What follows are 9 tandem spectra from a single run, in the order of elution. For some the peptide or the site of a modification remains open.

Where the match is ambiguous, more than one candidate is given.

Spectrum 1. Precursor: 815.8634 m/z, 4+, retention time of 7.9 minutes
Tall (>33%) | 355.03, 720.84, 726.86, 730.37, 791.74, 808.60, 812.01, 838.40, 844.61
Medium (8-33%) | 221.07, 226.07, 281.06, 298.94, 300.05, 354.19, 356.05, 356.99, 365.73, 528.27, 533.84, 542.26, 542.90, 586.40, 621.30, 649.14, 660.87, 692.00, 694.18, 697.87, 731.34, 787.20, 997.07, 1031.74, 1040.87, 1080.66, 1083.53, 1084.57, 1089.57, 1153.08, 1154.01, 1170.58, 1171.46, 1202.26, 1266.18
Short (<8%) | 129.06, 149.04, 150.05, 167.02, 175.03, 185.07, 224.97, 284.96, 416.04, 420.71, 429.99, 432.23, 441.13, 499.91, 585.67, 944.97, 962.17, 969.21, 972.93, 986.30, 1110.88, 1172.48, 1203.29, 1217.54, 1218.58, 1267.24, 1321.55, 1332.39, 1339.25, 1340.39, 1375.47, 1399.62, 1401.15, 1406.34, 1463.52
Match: S[Phospho]QSRSPDQRSEPSDHSTQSPQQPSNGSLR, 40%; alternatively SQSRS[Phospho]PDQRSEPSDHSTQSPQQPSNGSLR, 30%; alternatively SQS[Phospho]RSPDQRSEPSDHSTQSPQQPSNGSLR, 15%
The peaks do not settle the modification site.
Fragment assignments for the first candidate:
ion	m/z
y1	175.03
b4-H3PO4^2	221.07
a3	355.03
y7^2	365.73
y8^2	429.99
y4	432.23
b4-H3PO4	441.13
b5-H3PO4 or y5-H2O	528.27
y15^3 or y10^2	542.26
b19-H3PO4^3	694.18
b18^3	697.87
b19^3	726.86
y7	730.37
y7 isotope	731.34
precursor-H3PO4^4	791.74
y22^3	808.60
b7	838.40
b22^3	844.61
y18^2	962.17
b17-H2O^2	972.93
b18-H3PO4^2 or b28-H3PO4^3	997.07
b19-H3PO4^2	1040.87
b19-H2O^2	1080.66
y10	1083.53
y10 isotope	1084.57
b19^2	1089.57
b21-H3PO4^2	1153.08
y11	1170.58
b21^2	1202.26
b22-H3PO4^2	1217.54
b22^2	1266.18
b11-NH3	1321.55
y13	1399.62

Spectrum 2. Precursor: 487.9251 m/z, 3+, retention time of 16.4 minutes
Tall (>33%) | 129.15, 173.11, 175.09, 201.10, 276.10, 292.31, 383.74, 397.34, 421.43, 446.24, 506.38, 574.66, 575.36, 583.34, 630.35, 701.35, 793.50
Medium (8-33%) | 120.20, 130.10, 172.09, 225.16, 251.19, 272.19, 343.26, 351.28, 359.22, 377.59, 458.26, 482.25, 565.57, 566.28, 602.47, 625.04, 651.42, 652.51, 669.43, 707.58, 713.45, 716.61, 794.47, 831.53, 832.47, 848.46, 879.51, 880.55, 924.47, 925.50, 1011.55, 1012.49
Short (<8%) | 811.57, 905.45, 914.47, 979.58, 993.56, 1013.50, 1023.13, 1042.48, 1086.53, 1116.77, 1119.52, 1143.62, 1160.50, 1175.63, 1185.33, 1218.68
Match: SLLHSMPLHSSPR, 99%
Precursor error: -1.6 ppm | Matched intensity: 50% | Residues the ladder does not order: S1-L2
Fragment assignments:
ion	m/z
a2	173.11
y1	175.09
b2	201.10
y2	272.19
y5^2	292.31
y3	359.22
b7^2	383.74
y7^2	397.34
y11^3	421.43
y4	446.24
precursor-H2O^3	482.25
y9^2	506.38
y10^2	574.66
y5	583.34
b6	669.43
y7	793.50
y7 isotope	794.47
b8	879.51
y8	924.47
y8 isotope	925.50
y9-H2O	993.56
y9	1011.55
y9 isotope	1012.49

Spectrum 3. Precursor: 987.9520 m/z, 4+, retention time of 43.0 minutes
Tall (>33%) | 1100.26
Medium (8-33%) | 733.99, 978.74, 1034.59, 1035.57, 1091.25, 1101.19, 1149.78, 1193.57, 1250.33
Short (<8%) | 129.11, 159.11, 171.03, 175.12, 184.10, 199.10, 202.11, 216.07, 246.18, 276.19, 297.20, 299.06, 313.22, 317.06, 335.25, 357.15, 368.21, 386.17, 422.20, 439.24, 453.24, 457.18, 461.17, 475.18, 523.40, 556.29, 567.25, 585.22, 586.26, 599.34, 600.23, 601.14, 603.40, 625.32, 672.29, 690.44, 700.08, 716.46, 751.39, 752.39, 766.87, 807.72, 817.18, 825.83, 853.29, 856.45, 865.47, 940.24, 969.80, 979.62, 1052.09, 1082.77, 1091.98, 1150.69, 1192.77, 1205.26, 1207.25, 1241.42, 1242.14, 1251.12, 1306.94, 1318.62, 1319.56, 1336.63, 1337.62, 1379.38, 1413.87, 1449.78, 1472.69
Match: AGTSSAGASGWTSAGSLNSVPTNSAQQGHNSPDNPMTSSTK selected as M+1, 90%
Matched intensity: 53% | Residues the ladder does not order: A1-A6, G7-A8, G10-T12, S13-A14, G15-S16, N18-S19, P21-D33, P35-M36, S38-K41
Fragment assignments:
ion	m/z
b5-H2O	386.17
y4	422.20
b6	475.18
y5	523.40
b8	603.40
b9-H2O	672.29
b9	690.44
y21^3	733.99
y7	751.39
y8	865.47
b12	1034.59
b12 isotope	1035.57
y21-H2O^2	1091.25
y21^2	1100.26
y22^2	1149.78
b14	1192.77
y24^2	1250.33
y25^2	1306.94
b16-H2O	1318.62
b16-H2O isotope	1319.56
b16	1336.63
b16 isotope	1337.62
b17	1449.78

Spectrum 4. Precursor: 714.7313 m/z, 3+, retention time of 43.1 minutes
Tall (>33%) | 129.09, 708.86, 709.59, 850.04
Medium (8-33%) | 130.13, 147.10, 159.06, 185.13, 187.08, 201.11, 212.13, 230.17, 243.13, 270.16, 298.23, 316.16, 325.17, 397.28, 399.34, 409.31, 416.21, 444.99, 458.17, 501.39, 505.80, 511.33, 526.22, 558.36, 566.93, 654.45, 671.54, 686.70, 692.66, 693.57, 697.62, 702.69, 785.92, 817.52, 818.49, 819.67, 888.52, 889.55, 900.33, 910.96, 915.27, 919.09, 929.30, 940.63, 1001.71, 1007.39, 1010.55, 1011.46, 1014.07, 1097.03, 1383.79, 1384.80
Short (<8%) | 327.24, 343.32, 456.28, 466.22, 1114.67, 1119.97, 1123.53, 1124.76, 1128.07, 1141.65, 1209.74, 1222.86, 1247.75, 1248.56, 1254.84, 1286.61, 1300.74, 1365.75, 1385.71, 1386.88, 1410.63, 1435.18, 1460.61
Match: QTITKWPGDILAYKEHLK selected as M+1, 99%
Matched intensity: 44% | Residues the ladder does not order: P7-D9, H16-L17
Fragment assignments:
ion	m/z
y1-H2O	129.09
y1	147.10
imm. W	159.06
b2-H2O	212.13
b2	230.17
b3-H2O	325.17
b3	343.32
y3	397.28
y6^2	409.31
y7^2	444.99
y8^2	501.39
y4	526.22
y14^3	566.93
y5	654.45
y12^2	692.66
precursor-H2O^3	708.86
y13^2	785.92
y6	817.52
y7	888.52
y15^2	900.33
y8	1001.71
y17^2	1007.39
b9-NH3	1010.55
y9	1114.67
b10-NH3	1123.53
y12	1383.79

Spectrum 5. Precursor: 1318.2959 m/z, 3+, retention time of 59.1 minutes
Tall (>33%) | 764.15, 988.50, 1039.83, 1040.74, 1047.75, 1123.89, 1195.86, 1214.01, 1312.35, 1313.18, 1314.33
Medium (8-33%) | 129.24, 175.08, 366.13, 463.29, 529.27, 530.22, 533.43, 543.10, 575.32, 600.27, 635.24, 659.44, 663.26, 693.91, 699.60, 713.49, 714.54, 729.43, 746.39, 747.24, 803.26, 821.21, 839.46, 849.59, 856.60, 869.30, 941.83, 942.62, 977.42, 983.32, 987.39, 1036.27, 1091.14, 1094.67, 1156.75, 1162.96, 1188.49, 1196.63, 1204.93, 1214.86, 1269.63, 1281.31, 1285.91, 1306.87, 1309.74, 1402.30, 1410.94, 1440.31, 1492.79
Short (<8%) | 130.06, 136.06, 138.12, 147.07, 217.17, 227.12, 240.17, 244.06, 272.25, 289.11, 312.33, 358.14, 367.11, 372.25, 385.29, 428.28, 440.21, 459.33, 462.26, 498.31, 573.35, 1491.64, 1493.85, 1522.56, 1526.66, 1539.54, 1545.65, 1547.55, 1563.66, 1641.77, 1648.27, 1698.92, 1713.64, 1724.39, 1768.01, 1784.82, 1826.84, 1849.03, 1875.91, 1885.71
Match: FQDDRVTNGVHQEPNTGSSPGSPTLDIDQSIEQLNR selected as M+1, 55%; alternatively FQDDRVTNGVHQEPN[Deamidated]TGSSPGSPTLDIDQSIEQLNR, 20%; alternatively FQ[Deamidated]DDRVTNGVHQEPNTGSSPGSPTLDIDQSIEQLNR, 5%
A deamidated peptide is hard to tell from a heavier isotope of the unmodified one.
Fragment assignments for the first candidate:
ion	m/z
y1	175.08
y2-NH3	272.25
y2	289.11
y3-NH3	385.29
y4	530.22
b11^2	635.24
y5	659.44
b12^2	699.60
b13^2	764.15
y8	987.39
b23^2 or y23-H2O^2	1204.93
y23^2	1214.01
b11	1269.63
y26^2	1410.94
b13	1526.66
y29^2	1545.65
b29^2	1547.55
y14	1641.77
y16-H2O	1768.01

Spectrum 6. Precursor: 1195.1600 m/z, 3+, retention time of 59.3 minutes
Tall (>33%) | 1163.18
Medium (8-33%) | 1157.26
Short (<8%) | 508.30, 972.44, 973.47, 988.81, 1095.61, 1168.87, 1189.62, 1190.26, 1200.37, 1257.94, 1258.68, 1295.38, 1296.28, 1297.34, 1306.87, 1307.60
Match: TGYGGGFNERENVEYIEREES[Phospho]DGEYDEFGR, 30%; alternatively T[Phospho]GYGGGFNERENVEYIEREESDGEYDEFGR, 10%; alternatively TGY[Phospho]GGGFNERENVEYIEREESDGEYDEFGR, 10%; alternatively TGYGGGFNERENVEY[Phospho]IEREESDGEYDEFGR, 5%
The peaks do not settle the modification site.
Fragment assignments for the first candidate:
ion	m/z
y4	508.30
y8	972.44
y8 isotope	973.47
y16-H3PO4^2	988.81
b22-H3PO4^2	1257.94

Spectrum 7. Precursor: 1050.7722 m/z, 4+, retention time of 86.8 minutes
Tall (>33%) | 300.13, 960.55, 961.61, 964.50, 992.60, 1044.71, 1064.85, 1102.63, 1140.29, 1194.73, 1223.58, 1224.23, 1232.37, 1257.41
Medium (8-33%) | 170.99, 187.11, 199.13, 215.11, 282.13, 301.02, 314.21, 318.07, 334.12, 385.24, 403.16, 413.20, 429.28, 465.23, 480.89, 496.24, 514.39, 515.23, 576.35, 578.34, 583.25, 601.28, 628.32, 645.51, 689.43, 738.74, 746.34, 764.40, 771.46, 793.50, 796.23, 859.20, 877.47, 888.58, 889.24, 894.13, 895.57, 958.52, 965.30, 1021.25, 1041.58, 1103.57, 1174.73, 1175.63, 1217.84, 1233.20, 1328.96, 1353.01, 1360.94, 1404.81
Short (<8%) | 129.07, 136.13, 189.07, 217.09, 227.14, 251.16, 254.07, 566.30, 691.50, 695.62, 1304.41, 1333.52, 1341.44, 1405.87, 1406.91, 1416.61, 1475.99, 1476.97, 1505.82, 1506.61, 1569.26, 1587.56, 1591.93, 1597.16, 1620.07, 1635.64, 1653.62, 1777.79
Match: ESTLTSYIILQ[Deamidated]TEEKPSSLSTDGQDADDTLPSSIFGPKK, 40%; alternatively ESTLTSYIILQTEEKPSSLSTDGQDADDTLPSSIFGPKK selected as M+1, 40%; alternatively ESTLTSYIILQTEEKPSSLSTDGQ[Deamidated]DADDTLPSSIFGPKK, 5%
Fragment assignments for the first candidate:
ion	m/z
y1-H2O	129.07
imm. Y	136.13
a2	189.07
b2-H2O	199.13
y4^2	215.11
b2	217.09
b3-H2O	300.13
b3	318.07
a4	403.16
b4-H2O	413.20
y4	429.28
y9^2	480.89
b5-H2O	514.39
b5-H2O isotope	515.23
y5	576.35
b6-H2O	601.28
y12^2	645.51
y6	689.43
y14^2	738.74
b7-H2O	764.40
y15^2	796.23
b8-H2O	877.47
y17^2	888.58
b8	895.57
y9	960.55
y9 isotope	961.61
y30^3	1064.85
y31^3	1102.63
y22^2	1140.29
y11	1174.73
y11 isotope	1175.63
y33^3	1194.73
y24^2	1232.37
y35^3	1257.41
y37^3	1328.96
b12-H2O	1333.52
y26^2	1360.94
y13	1404.81
y13 isotope	1405.87
y30^2	1597.16

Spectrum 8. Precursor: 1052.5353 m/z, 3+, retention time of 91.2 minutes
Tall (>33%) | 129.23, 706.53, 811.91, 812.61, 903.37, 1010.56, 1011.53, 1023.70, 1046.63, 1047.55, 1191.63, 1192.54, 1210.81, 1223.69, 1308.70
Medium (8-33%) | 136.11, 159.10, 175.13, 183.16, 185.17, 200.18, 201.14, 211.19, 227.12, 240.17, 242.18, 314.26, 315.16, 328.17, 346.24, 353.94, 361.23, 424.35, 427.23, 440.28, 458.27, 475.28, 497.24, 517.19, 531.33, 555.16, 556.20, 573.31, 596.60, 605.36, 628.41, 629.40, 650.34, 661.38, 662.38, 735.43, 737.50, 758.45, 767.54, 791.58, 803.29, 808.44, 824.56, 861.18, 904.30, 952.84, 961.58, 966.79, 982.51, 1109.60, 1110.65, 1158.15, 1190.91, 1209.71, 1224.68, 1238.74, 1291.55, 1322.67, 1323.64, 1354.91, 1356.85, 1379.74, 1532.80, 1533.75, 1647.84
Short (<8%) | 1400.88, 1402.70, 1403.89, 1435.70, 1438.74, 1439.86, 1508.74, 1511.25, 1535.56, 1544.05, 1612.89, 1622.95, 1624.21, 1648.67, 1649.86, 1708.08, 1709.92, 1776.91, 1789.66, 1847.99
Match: unassigned

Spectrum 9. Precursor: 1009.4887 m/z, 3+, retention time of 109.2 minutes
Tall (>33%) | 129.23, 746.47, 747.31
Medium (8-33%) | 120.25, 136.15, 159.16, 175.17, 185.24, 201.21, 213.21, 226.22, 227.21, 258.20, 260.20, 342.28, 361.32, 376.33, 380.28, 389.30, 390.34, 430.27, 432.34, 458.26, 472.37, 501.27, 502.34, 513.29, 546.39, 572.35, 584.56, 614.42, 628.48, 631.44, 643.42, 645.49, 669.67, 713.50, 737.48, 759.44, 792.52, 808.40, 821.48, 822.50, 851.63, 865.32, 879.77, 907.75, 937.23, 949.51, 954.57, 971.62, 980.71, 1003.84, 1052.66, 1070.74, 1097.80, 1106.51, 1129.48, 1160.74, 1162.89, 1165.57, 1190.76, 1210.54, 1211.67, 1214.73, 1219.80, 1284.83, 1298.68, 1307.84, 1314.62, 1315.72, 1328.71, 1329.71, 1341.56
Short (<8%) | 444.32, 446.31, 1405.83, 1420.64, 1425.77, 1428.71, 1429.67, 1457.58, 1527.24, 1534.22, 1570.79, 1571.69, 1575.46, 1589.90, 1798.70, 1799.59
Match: LSQEMDLHIEEMLKDFSEN[Deamidated]DFLTIK, 60%
Fragment assignments:
ion	m/z
imm. F	120.25
y1-H2O	129.23
b2	201.21
y2	260.20
y3	361.32
b4	458.26
b5-NH3	572.35
y7 or y14^2	851.63
b8	954.57
b16-H2O^2 or y16-H2O^2	971.62
precursor-H2O^3	1003.84
y10	1214.73
y20^2	1219.80
a12	1428.71
y13	1570.79
y13 isotope	1571.69

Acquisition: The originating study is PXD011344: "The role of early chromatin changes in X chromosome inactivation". The specimen is from Mus musculus. The sample: strain: TX1072 female embryonic stem cell line or derived clone; material: embryonic stem cell nuclear extract; extract: anti-FLAG immunoprecipitation, on-bead digest. The peptides come from proteins digested with trypsin. Note that the data were acquired on Orbitrap Fusion with HCD fragmentation. Fragment masses are of low resolution, good to about 0.5 m/z.